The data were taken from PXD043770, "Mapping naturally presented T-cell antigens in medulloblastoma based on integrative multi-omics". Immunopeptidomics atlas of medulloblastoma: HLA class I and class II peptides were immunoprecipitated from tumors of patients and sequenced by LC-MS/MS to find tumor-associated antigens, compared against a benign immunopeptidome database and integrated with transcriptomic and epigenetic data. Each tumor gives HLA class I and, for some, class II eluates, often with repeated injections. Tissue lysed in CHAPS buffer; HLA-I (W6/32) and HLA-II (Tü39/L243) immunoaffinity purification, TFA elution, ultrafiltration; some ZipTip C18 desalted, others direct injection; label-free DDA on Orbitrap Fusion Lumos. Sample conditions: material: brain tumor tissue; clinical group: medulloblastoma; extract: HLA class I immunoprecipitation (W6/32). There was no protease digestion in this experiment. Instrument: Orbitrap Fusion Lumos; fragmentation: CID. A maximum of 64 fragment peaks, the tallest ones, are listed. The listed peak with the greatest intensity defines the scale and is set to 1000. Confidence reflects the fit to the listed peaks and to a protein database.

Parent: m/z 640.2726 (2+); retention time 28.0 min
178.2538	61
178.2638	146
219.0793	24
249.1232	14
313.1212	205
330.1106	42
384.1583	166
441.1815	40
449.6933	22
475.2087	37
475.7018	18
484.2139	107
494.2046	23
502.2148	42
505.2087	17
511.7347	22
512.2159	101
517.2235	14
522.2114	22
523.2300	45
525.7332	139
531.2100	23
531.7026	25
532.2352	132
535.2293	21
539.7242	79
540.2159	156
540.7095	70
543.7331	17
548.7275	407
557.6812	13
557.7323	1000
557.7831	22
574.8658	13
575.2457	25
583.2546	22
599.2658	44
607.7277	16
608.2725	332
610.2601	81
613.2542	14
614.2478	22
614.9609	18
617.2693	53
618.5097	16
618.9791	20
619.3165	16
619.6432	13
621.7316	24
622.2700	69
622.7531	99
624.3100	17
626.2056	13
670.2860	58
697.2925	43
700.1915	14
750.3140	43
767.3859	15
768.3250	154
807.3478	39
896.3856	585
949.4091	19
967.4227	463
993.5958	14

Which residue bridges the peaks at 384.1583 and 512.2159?
Here the gap is 128.0576, a match for glutamine (Q) with its residue mass of 128.0586.

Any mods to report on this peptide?
Yes. Modification entry: oxidation on M10.

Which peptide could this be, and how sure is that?
SEQQHSAQAM(ox)F
Estimated confidence: firm, 99%

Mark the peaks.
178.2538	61 [?]
178.2638	146 [?]
219.0793	24 [internal AM(ox)]
249.1232	14 [y2-CH4SO]
313.1212	205 [y2]
330.1106	42 [?]
384.1583	166 [y3]
441.1815	40 [?]
449.6933	22 [?]
475.2087	37 [b9-H2O²⁺]
475.7018	18 [b9-NH3²⁺]
484.2139	107 [b9²⁺]
494.2046	23 [y4-H2O]
502.2148	42 [?]
505.2087	17 [?]
511.7347	22 [?]
512.2159	101 [y4]
517.2235	14 [?]
522.2114	22 [?]
523.2300	45 [y9-H2O²⁺]
525.7332	139 [?]
531.2100	23 [?]
531.7026	25 [?]
532.2352	132 [y9²⁺]
535.2293	21 [?]
539.7242	79 [?]
540.2159	156 [?]
540.7095	70 [?]
543.7331	17 [?]
548.7275	407 [b10-H2O²⁺]
557.6812	13 [?]
557.7323	1000 [b10²⁺]
557.7831	22 [?]
574.8658	13 [?]
575.2457	25 [?]
583.2546	22 [y5]
599.2658	44 [?]
607.7277	16 [?]
608.2725	332 [parent-CH4SO²⁺]
610.2601	81 [b5]
613.2542	14 [?]
614.2478	22 [?]
614.9609	18 [?]
617.2693	53 [?]
618.5097	16 [?]
618.9791	20 [?]
619.3165	16 [?]
619.6432	13 [?]
621.7316	24 [?]
622.2700	69 [?]
622.7531	99 [?]
624.3100	17 [?]
626.2056	13 [?]
670.2860	58 [y6]
697.2925	43 [b6]
700.1915	14 [?]
750.3140	43 [b7-H2O]
767.3859	15 [?]
768.3250	154 [b7]
807.3478	39 [y7]
896.3856	585 [b8]
949.4091	19 [b9-H2O]
967.4227	463 [b9]
993.5958	14 [?]

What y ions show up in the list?
y2, y3, y4, y5, y6, y7 and y9.

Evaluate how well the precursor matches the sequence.
The error is +0.6 ppm relative to the theoretical m/z of 640.2722.

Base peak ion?
You are looking at b10²⁺ at m/z 557.7323, which corresponds to the first 10 residues (SEQQHSAQAM), charge 2+.

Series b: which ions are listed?
b5, b6, b7, b8, b9 and b10.